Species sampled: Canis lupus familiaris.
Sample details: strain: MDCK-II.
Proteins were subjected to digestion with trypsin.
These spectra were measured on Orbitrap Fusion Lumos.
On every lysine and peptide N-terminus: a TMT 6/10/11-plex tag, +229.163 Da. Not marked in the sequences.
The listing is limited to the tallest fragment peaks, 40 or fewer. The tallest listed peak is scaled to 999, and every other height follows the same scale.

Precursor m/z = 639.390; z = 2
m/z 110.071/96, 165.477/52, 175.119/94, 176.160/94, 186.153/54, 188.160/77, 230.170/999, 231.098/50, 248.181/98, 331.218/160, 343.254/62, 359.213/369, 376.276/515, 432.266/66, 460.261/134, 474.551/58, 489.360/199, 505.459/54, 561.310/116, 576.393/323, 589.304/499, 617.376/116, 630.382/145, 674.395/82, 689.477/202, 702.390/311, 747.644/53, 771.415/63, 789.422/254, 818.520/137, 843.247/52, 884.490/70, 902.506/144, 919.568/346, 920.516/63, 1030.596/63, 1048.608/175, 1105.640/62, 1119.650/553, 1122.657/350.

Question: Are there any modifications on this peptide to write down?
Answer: No, nothing to report.

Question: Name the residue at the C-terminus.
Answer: K, that is, lysine.

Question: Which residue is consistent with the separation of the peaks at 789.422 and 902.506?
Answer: For a gap of 113.084, the match is leucine or isoleucine (L/I), with residue mass 113.084.

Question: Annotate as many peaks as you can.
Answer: y1 (376.276) | y2 (489.360) | y3 (576.393) | y4 (689.477) | y5 (818.520) | y6 (919.568) | b1 (359.213) | b2 (460.261) | b3 (589.304) | b4 (702.390) | b5 (789.422) | b6 (902.506) | b5-18 (771.415) | b6-18 (884.490) | a1 (331.218) | a2 (432.266) | a3 (561.310) | a4 (674.395) | precursor-18^2+ (630.382) | internal TE (231.098) | intact tag (230.170)

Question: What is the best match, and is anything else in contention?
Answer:
1. ETEISLK | 0.98

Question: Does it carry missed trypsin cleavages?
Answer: There are none.

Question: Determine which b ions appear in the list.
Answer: b1, b2, b3, b4, b5 and b6.

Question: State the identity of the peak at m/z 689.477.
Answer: m/z 689.477 is labelled y4, which refers to the last 4 residues (ISLK), charge 1+.

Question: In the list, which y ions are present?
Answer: y1, y2, y3, y4, y5 and y6.